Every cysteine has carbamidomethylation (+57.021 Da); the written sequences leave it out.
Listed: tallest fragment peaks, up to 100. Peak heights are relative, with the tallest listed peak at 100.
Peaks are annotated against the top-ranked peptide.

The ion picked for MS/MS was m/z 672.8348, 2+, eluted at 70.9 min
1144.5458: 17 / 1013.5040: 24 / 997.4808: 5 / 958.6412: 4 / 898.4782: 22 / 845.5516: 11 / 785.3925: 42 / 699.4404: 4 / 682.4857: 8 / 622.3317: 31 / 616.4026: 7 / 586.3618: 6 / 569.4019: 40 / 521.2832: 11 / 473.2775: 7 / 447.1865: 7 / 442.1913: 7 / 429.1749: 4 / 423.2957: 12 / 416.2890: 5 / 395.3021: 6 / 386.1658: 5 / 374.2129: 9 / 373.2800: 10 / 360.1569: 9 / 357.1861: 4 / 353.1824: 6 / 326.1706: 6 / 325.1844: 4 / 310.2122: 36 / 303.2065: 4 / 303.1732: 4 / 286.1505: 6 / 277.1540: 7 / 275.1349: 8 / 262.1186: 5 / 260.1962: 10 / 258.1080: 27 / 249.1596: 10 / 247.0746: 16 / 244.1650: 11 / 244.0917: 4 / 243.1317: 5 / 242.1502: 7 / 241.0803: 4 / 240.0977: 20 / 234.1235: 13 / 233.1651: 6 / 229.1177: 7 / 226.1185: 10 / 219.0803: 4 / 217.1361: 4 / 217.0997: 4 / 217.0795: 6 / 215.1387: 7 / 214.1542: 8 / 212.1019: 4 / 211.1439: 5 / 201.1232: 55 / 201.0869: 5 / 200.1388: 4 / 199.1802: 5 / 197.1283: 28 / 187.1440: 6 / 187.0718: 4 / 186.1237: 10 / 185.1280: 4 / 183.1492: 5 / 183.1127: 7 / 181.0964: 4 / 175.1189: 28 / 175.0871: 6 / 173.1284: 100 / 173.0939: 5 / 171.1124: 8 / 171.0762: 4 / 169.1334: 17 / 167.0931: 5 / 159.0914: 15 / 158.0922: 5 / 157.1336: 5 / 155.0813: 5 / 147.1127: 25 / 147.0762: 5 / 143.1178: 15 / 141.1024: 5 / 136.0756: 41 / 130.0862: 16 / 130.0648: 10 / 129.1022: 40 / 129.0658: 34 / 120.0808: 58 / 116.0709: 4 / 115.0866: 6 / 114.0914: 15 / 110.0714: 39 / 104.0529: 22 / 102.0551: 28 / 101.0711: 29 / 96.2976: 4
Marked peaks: immonium Q (101.0711); immonium M (104.0529); immonium F (120.0808); immonium Y (136.0756); y1-NH3 (158.0922); a2 (173.1284); y1 (175.1189); b2-H2O (183.1127); b2 (201.1232); y2-NH3 (286.1505); y3-NH3 (357.1861); LMD internal (360.1569); y3 (374.2129); b4 (447.1865); y4 (521.2832); y5 (622.3317); y6 (785.3925); y7 (898.4782); y8 (1013.5040); y9 (1144.5458)
Assignment: SLMDLYTFAQR
Estimated confidence: 99%
Alternatives: nothing close
Modifications: none
Calculated mass: 1343.6544 Da
Precursor mass error: +0.5 ppm
Bonds covered: 8 of 10
From protein: DNA-binding transcriptional activator EvgA (evgA, P0ACZ6)
Stretches of unproven order: S1-L2, A9-Q10
Further peaks fit a co-eluting peptide: GAEQIYIPVLIK, charge 2, m/z 672.40; its peaks: b2 (129.0658); y1 (147.1127); b3 (258.1080); y2 (260.1962); y3 (373.2800); b4 (386.1658); y5 (569.4019); y6 (682.4857); y7 (845.5516)

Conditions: Organism of origin: Escherichia coli. The protein sample was treated with trypsin for digestion. The spectra come from Q Exactive, and fragmentation was by HCD.